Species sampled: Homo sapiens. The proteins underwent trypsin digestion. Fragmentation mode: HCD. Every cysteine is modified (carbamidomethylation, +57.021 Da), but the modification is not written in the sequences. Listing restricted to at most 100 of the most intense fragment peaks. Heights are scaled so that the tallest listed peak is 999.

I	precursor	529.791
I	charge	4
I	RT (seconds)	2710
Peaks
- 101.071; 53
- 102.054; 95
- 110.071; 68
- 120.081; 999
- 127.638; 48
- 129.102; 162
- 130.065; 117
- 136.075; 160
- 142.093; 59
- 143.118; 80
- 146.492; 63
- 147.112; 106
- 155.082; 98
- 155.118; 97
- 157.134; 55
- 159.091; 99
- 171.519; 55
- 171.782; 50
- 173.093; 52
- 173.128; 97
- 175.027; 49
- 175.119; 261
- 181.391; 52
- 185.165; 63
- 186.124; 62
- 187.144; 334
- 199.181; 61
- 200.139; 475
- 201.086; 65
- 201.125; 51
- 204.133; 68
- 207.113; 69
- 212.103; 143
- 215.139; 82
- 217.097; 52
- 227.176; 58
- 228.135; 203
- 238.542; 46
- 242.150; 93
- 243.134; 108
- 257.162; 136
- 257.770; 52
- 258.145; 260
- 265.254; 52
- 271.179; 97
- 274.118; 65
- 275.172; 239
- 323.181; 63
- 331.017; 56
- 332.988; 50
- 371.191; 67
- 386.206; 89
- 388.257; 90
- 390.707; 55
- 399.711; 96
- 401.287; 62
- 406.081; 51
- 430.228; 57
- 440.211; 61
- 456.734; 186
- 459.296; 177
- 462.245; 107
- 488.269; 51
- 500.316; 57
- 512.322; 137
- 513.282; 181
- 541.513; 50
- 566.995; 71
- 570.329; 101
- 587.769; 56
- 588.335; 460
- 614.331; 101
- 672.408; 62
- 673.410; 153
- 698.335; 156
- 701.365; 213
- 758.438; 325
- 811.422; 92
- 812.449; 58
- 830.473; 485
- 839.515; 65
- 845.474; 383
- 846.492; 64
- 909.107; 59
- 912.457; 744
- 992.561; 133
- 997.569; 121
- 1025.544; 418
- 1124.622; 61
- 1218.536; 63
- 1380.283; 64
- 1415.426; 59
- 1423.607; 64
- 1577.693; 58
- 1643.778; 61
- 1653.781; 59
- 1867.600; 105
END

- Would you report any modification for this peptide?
  No, nothing to report.

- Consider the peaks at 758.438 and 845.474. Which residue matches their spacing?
  Here the gap is 87.036, a match for serine (S) with its residue mass of 87.032.

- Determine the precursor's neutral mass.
  First m/z − 1.00728, then × 4: 2115.135 Da.

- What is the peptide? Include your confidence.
  TIVHYSPNLVFSGIEAIQK
Probability correct: 99%
Lower-ranked matches: none

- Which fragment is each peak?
  101.071 → immonium Q
102.054 → immonium E
110.071 → immonium H
120.081 → immonium F
129.102 → y1-H2O
136.075 → immonium Y
147.112 → y1
173.093 → internal EA-CO
187.144 → a2
200.139 → internal NL-CO
201.086 → internal EA
212.103 → internal PN
215.139 → b2
228.135 → internal NL
242.150 → internal IQ
243.134 → internal IE
257.162 → y2-H2O
258.145 → y2-NH3
275.172 → y2
371.191 → internal GIEA
388.257 → y3
390.707 → b7-H2O++
399.711 → b7++
456.734 → b8++
459.296 → y4
488.269 → y9-NH3++
513.282 → b9++
570.329 → y5-H2O
588.335 → y5
614.331 → b5
701.365 → b6
758.438 → y7
845.474 → y8
912.457 → b8
1025.544 → b9
1124.622 → b10

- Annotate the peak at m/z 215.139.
  At m/z 215.139 the ion is b2, which denotes the first 2 residues (TI), charge 1+.

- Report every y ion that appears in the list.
  y1, y2, y3, y4, y5, y7 and y8.

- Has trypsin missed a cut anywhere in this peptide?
  It has none.